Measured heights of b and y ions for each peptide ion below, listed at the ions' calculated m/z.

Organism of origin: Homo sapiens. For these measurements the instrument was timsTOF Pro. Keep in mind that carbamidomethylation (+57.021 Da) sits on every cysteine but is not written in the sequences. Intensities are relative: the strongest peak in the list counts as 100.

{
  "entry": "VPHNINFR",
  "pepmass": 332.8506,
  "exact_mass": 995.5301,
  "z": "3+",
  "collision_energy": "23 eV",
  "x": [322.187, 334.187, 400.712, 436.230, 448.230, 449.238, 549.314, 663.357, 675.357, 800.416],
  "h": [53, 28, 36, 26, 17, 35, 100, 64, 14, 30],
  "annotation": ["y2", "b3", "y6++", "y3", "b4", "y7++", "y4", "y5", "b6", "y6"]
}

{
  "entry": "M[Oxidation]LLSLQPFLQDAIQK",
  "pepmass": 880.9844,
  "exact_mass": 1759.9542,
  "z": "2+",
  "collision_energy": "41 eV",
  "x": [261.127, 374.211, 388.255, 459.293, 461.243, 574.320, 574.327, 702.378, 702.385, 799.438, 815.462, 946.507, 962.531, 1059.583, 1059.591, 1187.642, 1187.649, 1300.726, 1302.676, 1387.758],
  "h": [34, 100, 40, 60, 22, 40, 34, 34, 49, 46, 30, 25, 10, 46, 60, 60, 32, 7, 32, 18],
  "annotation": ["b2", "b3", "y3", "y4", "b4", "y5", "b5", "y6", "b6", "b7", "y7", "b8", "y8", "y9", "b9", "y10", "b10", "y11", "b11", "y12"]
}

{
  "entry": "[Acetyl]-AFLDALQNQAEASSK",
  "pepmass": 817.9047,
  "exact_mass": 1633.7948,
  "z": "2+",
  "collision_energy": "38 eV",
  "x": [234.145, 261.123, 321.177, 374.207, 392.214, 489.234, 521.257, 560.271, 592.294, 673.356, 720.352, 801.414, 834.395, 915.457, 962.454, 1075.538, 1114.553, 1146.575, 1243.595, 1261.602, 1374.686],
  "h": [35, 33, 23, 26, 19, 100, 16, 26, 19, 13, 34, 19, 33, 17, 11, 26, 9, 14, 4, 12, 11],
  "annotation": ["y2", "b2", "y3", "b3", "y4", "b4", "y5", "b5", "y6", "b6", "y7", "b7", "y8", "b8", "y9", "y10", "b10", "y11", "b11", "y12", "y13"]
}

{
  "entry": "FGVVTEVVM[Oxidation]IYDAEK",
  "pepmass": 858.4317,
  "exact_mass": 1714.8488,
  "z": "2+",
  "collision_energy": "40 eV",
  "x": [205.097, 276.155, 304.166, 347.193, 403.234, 462.219, 504.282, 625.283, 633.324, 732.393, 738.367, 831.461, 885.402, 978.496, 984.471, 1083.539, 1091.581, 1212.582, 1313.629, 1412.698],
  "h": [58, 30, 100, 32, 47, 9, 28, 52, 25, 11, 38, 22, 22, 16, 58, 25, 22, 30, 43, 29],
  "annotation": ["b2", "y2", "b3", "y3", "b4", "y4", "b5", "y5", "b6", "b7", "y6", "b8", "y7", "b9", "y8", "y9", "b10", "y10", "y11", "y12"]
}

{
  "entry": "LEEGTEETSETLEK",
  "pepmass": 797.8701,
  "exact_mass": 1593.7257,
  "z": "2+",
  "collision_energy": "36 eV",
  "x": [372.177, 490.287, 706.362, 807.409, 936.452, 1065.495, 1166.542, 1223.564],
  "h": [100, 57, 24, 40, 13, 22, 36, 32],
  "annotation": ["b3", "y4", "y6", "y7", "y8", "y9", "y10", "y11"]
}

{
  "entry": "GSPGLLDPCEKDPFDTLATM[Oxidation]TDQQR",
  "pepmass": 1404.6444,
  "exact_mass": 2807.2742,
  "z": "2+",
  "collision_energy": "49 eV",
  "x": [431.236, 546.263, 640.330, 897.413, 1026.456, 1180.563, 1295.590, 1539.711],
  "h": [100, 59, 71, 40, 72, 47, 17, 17],
  "annotation": ["y3", "y4", "b7", "b9", "b10", "y10", "y11", "y13"]
}

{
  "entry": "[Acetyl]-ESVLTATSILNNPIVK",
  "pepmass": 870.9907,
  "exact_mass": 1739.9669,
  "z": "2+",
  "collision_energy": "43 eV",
  "x": [259.092, 358.161, 456.318, 471.245, 570.361, 572.293, 643.330, 684.404, 744.377, 797.488, 831.409, 910.572, 997.604, 1057.578, 1098.652, 1169.689, 1171.620, 1270.737, 1383.821],
  "h": [44, 83, 100, 84, 87, 42, 35, 62, 34, 70, 34, 38, 44, 42, 46, 8, 7, 7, 30],
  "annotation": ["b2", "b3", "y4", "b4", "y5", "b5", "b6", "y6", "b7", "y7", "b8", "y8", "y9", "b10", "y10", "y11", "b11", "y12", "y13"]
}

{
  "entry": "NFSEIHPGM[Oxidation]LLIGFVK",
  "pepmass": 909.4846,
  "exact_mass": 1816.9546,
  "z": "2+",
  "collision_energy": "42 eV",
  "x": [246.181, 262.119, 349.151, 393.250, 450.271, 478.193, 563.355, 591.277, 676.439, 728.336, 789.523, 825.389, 882.410, 936.559, 993.580, 1090.633, 1142.530, 1227.692, 1255.614, 1340.776, 1368.698, 1425.719, 1469.818],
  "h": [23, 55, 15, 35, 61, 100, 22, 82, 21, 97, 13, 8, 8, 18, 18, 51, 3, 17, 19, 6, 11, 9, 6],
  "annotation": ["y2", "b2", "b3", "y3", "y4", "b4", "y5", "b5", "y6", "b6", "y7", "b7", "b8", "y8", "y9", "y10", "b10", "y11", "b11", "y12", "b12", "b13", "y13"]
}

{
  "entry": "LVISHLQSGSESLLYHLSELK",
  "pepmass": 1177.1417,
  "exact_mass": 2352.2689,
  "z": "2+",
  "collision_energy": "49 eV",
  "x": [260.197, 413.276, 476.271, 550.335, 589.356, 663.419, 726.414, 791.477, 878.509, 889.478, 1002.562, 1202.678, 1331.721, 1475.774, 1562.806],
  "h": [100, 65, 28, 10, 54, 32, 43, 30, 18, 38, 12, 41, 18, 63, 48],
  "annotation": ["y2", "b4", "y4", "b5", "y5", "b6", "y6", "b7", "b8", "y7", "y8", "y10", "y11", "y13", "y14"]
}

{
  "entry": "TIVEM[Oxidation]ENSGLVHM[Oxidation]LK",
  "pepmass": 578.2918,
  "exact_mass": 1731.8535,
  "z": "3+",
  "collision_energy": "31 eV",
  "x": [260.197, 272.649, 407.232, 407.236, 443.250, 544.291, 572.295, 590.285, 643.360, 645.813, 710.334, 719.328, 756.444, 759.868, 813.465, 900.497, 920.403, 1014.540, 1143.583, 1290.618],
  "h": [54, 50, 23, 37, 9, 100, 45, 26, 8, 74, 53, 20, 19, 73, 84, 8, 20, 11, 19, 18],
  "annotation": ["y2", "y4++", "y3", "y7++", "b4", "y4", "y10++", "b5", "y5", "y11++", "y12++", "b6", "y6", "y13++", "y7", "y8", "b8", "y9", "y10", "y11"]
}

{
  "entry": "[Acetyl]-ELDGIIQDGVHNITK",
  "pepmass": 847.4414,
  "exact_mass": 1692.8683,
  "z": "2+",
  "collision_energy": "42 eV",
  "x": [248.160, 285.145, 361.245, 400.171, 457.193, 475.287, 570.277, 612.346, 683.361, 711.415, 768.436, 811.420, 883.463, 983.468, 1011.522, 1124.606, 1219.595, 1237.690, 1294.711, 1333.638, 1409.738, 1446.722],
  "h": [29, 23, 33, 27, 100, 53, 66, 46, 11, 14, 41, 21, 38, 4, 36, 58, 9, 26, 7, 9, 8, 3],
  "annotation": ["y2", "b2", "y3", "b3", "b4", "y4", "b5", "y5", "b6", "y6", "y7", "b7", "y8", "b9", "y9", "y10", "b11", "y11", "y12", "b12", "y13", "b13"]
}